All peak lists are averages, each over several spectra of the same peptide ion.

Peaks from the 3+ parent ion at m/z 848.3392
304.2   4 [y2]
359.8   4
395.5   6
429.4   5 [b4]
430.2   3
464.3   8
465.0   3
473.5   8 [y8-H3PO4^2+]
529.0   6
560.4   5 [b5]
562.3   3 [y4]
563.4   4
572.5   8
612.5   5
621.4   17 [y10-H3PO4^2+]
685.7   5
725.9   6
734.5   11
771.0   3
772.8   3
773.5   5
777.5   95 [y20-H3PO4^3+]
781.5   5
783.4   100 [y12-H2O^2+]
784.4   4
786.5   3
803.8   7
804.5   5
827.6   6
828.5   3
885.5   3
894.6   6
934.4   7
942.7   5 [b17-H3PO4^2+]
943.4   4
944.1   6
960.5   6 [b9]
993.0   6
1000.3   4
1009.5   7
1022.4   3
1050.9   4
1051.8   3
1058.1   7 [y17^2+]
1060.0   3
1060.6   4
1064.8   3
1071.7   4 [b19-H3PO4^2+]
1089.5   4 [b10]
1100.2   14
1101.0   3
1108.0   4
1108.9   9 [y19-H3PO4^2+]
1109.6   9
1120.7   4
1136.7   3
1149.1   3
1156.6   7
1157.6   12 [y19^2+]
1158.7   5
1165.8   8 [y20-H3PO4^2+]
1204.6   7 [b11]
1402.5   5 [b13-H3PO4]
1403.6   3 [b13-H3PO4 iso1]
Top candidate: [Dimethyl]-SIAEMGEVDEDS[Phospho]ESS[Phospho]AK[Dimethyl]EEEK[Dimethyl] (0.40); alternatively [Dimethyl]-SIAEMGEVDEDS[Phospho]ES[Phospho]SAK[Dimethyl]EEEK[Dimethyl] (0.35); alternatively [Dimethyl]-SIAEMGEVDEDSES[Phospho]S[Phospho]AK[Dimethyl]EEEK[Dimethyl] (0.25)
The site of the modification is ambiguous.

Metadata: The sample was obtained from Arabidopsis thaliana. Spectra were acquired by CID fragmentation. The fragment scans are low resolution (about ±0.5 m/z).